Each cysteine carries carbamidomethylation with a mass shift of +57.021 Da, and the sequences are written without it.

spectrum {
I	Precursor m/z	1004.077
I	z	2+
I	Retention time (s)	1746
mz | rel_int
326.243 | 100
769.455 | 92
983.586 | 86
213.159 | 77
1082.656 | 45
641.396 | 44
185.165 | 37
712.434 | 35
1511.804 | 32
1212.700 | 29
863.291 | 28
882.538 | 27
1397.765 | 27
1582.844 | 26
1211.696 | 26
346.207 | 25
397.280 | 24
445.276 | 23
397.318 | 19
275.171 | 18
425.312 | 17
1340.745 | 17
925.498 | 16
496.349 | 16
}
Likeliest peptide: VLLVANGEEVTIGAPVVAGAK
Match probability: 0.99
Modified residues: none | Chemical formula: C90H155N23O28 | Matched intensity: 97% | Backbone bonds with an ion: 16 of 20 | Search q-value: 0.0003 | Precursor neutral mass: 2006.139 Da
Labelled peaks:
| m/z | ion |
|---|---|
| 185.165 | a_2 |
| 213.159 | b_2 |
| 275.171 | y_3 |
| 326.243 | b_3 |
| 346.207 | y_4 |
| 397.280 | internal-LLVA |
| 397.318 | a_4 |
| 425.312 | b_4 |
| 445.276 | y_5 |
| 496.349 | b_5 |
| 641.396 | y_7 |
| 712.434 | y_8 |
| 769.455 | y_9 |
| 882.538 | y_10 |
| 925.498 | b_9 |
| 983.586 | y_11 |
| 1082.656 | y_12 |
| 1211.696 | y_13 |
| 1212.700 | y_13 isotope |
| 1340.745 | y_14 |
| 1397.765 | y_15 |
| 1511.804 | y_16 |
| 1582.844 | y_17 |

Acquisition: The peptides come from proteins digested with trypsin. MS/MS acquired on Orbitrap Astral.